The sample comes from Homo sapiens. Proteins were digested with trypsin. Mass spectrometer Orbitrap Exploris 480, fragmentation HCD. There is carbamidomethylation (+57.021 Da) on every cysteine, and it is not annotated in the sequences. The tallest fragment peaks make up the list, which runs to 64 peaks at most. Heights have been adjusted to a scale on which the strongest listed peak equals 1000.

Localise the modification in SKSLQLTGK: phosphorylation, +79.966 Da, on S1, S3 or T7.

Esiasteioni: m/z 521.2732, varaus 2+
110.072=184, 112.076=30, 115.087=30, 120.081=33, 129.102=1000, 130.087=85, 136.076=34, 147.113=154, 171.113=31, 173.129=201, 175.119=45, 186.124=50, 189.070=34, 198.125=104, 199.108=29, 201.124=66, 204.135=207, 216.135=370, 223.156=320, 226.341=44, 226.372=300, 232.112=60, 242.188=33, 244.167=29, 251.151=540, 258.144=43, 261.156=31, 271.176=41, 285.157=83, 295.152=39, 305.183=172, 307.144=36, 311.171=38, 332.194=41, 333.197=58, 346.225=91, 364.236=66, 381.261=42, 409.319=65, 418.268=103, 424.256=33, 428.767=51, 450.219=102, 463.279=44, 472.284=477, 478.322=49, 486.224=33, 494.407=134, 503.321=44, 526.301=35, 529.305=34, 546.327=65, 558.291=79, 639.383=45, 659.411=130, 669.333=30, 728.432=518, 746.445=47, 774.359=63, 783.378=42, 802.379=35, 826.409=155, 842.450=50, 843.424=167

It is on S3, making the peptide SKS(+79.97)LQLTGK. For b2 at 216.135 and y7 at 826.409, S3 gives a match and placement on S1 gives none. Ion(s) y3 at 305.183, y4 at 418.268 and y6 at 659.411: match for S3, no match for T7.

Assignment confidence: 0.99
Ions assigned: 147.113 is y1, 204.135 is y2, 305.183 is y3, 418.268 is y4, 546.327 is y5, 659.411 is y6, 826.409 is y7, 216.135 is b2, 129.102 is y1-H2O, 130.087 is y1-NH3, 186.124 is y2-H2O, 201.124 is y4-NH3^2, 529.305 is y5-NH3, 728.432 is y7-H3PO4, 428.767 is y8-H3PO4^2, 198.125 is b2-H2O, 199.108 is b2-NH3, 285.157 is b3-H3PO4, 526.301 is b5-H3PO4, 639.383 is b6-H3PO4, 472.284 is precursor-H3PO4^2